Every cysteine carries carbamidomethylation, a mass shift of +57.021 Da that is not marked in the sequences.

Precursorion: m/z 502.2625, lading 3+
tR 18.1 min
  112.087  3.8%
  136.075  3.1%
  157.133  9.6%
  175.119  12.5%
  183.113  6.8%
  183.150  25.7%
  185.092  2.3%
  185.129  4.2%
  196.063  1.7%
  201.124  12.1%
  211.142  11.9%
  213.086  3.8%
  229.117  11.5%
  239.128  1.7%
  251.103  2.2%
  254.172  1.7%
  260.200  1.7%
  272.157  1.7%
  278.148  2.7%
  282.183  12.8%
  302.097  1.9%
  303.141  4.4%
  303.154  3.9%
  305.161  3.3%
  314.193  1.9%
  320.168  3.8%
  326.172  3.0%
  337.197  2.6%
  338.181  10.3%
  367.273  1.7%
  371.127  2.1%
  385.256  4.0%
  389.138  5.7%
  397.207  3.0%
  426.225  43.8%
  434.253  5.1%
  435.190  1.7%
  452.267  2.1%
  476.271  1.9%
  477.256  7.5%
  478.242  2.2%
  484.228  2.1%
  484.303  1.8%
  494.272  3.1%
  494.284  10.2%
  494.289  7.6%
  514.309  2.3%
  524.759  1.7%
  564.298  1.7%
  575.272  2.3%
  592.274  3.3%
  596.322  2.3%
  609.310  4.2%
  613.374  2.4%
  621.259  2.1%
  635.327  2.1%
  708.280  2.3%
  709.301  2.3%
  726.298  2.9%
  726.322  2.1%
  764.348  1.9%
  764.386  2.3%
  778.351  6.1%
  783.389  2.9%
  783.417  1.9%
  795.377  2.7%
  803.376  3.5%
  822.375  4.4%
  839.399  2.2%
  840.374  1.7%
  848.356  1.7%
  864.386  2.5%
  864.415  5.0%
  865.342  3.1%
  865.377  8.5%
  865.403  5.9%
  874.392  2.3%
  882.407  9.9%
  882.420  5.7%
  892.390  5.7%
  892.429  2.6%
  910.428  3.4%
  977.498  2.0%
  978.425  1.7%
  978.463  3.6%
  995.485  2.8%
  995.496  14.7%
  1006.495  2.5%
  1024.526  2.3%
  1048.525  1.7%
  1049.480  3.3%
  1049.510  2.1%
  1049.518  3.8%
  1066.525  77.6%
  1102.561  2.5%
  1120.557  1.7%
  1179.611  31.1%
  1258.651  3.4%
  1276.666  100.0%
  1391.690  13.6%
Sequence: IDPIALSGEDYRR
Probability correct: 0.99
Could also be: none in contention
Theoretical neutral mass: 1503.7682 Da | Matched intensity: 69%
Peak labels:
175.119,y1 +R
494.284,y3 +YR
609.310,y4 +D
305.161,y4^2
795.377,y6 +GE
882.407,y7 +S
995.485,y8 +L
1066.525,y9 +A
1179.611,y10 +I
1276.666,y11 +P
426.225,y11^3
1391.690,y12 +D
229.117,b2 +ID
326.172,b3 +P
314.193,y2-NH3
476.271,y3-H2O
477.256,y3-NH3
778.351,y6-NH3
864.386,y7-H2O
865.377,y7-NH3
978.463,y8-NH3
1048.525,y9-H2O
1049.510,y9-NH3
524.759,y9-H2O^2
1258.651,y11-H2O
201.124,a2
157.133,internal IA-CO
183.150,internal PI-CO
185.092,internal DP-CO
185.129,internal IA
211.142,internal PI
213.086,internal DP
282.183,internal PIA
302.097,internal GED
397.207,internal DPIA
112.087,immonium R-NH3
136.075,immonium Y

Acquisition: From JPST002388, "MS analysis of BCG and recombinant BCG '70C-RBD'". Sample details: organism: Mycobacterium bovis BCG; medium: Sauton medium; extract: SDS-PAGE gel band, in-gel trypsin digest. Cleavage enzyme: trypsin. The mass spectrometer used for acquisition was TripleTOF 5600.